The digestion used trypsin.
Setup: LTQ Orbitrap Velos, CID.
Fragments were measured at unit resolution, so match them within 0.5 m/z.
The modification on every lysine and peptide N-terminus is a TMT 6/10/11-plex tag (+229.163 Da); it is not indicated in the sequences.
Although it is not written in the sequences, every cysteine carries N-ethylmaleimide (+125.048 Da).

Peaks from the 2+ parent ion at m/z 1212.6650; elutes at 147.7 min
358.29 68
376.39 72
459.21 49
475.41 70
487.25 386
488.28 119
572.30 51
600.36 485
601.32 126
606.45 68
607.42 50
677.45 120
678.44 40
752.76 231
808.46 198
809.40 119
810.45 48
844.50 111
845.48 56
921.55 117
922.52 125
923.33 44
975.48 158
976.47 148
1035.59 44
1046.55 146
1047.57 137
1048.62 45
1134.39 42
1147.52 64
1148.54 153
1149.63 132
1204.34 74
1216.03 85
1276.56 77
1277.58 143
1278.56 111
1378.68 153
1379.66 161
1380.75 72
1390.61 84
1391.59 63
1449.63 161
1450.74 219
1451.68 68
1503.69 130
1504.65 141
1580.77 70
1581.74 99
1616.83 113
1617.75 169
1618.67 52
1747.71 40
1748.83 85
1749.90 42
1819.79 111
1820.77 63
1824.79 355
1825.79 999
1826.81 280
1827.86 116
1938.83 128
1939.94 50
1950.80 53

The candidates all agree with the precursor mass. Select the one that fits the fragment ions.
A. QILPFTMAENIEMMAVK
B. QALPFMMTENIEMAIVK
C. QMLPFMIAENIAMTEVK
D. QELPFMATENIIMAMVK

D, peptide QELPFMATENIIMAMVK. Count of matched b and y ions: 7 for A, 6 for B, 5 for C and 24 for D.

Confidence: confident, 99%
Annotation: y1 376.39, y2 475.41, y3 606.45, y4 677.45, y5 808.46, y6 921.55, y8 1148.54, y9 1277.58, y10 1378.68, y11 1449.63, y12 1580.77, y14 1824.79, b2 487.25, b3 600.36, b5 844.50, b6 975.48, b7 1046.55, b8 1147.52, b9 1276.56, b10 1390.61, b11 1503.69, b12 1616.83, b13 1747.71, a2 459.21, a3 572.30, b2 13C 488.28, b3 13C 601.32, y4 13C 678.44, y5 13C 809.40, b5 13C 845.48, y8 13C 1149.63, y9 13C 1278.56, y10 13C 1379.66, b10 13C 1391.59, b11 13C 1504.65